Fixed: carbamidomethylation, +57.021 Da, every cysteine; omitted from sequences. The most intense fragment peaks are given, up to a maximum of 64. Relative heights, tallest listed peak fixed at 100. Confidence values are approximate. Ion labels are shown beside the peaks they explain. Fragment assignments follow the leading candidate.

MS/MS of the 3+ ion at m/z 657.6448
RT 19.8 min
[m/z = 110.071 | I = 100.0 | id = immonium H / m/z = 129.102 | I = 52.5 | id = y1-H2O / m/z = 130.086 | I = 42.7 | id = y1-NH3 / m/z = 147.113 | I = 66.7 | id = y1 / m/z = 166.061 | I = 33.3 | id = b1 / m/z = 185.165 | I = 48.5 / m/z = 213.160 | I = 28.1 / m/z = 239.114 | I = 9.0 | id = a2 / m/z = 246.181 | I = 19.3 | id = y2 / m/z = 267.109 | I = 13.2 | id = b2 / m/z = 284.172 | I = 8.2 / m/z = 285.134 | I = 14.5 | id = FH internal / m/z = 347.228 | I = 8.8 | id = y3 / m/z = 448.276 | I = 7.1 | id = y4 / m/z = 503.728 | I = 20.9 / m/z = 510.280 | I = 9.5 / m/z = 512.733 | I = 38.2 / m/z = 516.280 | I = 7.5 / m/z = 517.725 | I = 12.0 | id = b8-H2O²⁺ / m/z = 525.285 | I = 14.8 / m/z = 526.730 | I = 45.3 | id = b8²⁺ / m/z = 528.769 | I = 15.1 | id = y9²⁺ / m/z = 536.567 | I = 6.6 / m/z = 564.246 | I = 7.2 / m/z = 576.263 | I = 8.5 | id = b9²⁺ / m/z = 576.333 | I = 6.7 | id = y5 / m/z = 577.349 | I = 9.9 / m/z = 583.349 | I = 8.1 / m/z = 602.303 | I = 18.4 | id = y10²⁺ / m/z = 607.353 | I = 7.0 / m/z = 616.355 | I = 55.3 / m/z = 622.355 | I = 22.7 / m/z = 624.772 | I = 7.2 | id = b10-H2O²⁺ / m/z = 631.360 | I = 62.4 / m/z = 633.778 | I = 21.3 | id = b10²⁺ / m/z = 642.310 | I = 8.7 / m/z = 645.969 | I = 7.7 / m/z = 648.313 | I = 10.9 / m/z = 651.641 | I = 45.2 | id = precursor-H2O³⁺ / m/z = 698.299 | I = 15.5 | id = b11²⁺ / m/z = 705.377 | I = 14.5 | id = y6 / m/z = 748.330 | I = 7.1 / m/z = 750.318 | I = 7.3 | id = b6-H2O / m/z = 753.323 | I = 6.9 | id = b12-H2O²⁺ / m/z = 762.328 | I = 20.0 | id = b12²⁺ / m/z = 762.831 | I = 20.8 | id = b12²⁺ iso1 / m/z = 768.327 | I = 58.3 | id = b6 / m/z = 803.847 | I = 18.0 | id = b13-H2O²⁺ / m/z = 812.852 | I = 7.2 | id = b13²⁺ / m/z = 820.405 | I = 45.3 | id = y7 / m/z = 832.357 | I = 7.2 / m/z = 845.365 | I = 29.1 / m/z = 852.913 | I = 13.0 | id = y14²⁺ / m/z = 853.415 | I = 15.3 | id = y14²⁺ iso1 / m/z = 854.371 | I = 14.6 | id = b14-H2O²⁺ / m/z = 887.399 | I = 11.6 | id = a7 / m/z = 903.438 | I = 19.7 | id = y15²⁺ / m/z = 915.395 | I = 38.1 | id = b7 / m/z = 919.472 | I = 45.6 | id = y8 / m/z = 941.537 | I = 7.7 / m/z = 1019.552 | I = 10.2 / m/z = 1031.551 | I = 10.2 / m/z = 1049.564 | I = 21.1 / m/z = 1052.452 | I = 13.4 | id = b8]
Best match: [Formyl]-HTTERDFHVDEQTTVK (0.90)
Formula: C83H127N25O31 | Theoretical neutral mass: 1969.9130 Da | Error: -0.2 ppm | Matched intensity: 66% | Backbone bonds with an ion: 12 of 15 | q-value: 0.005 | Protein: Alpha-1-antiproteinase (SERPINA1, P34955) | Taxon: Bos taurus | Order not shown by the fragments: T3-D6

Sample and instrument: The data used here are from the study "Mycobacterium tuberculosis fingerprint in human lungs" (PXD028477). The study's record names Homo sapiens and Mycobacterium tuberculosis H37Rv. Proof-of-concept study testing whether pulmonary tuberculosis can be diagnosed from exhaled breath condensate (EBC) by detecting Mycobacterium tuberculosis lipids, lipoarabinomannan and proteins. Label-free proteomics compared individual EBCs from smear-positive adult TB patients and culture- or smear-positive children with healthy adults, healthy children and adults with bacterial pneumonia, and followed some children during anti-TB treatment. Digestion of the proteins employed trypsin. MS used: Q Exactive HF-X.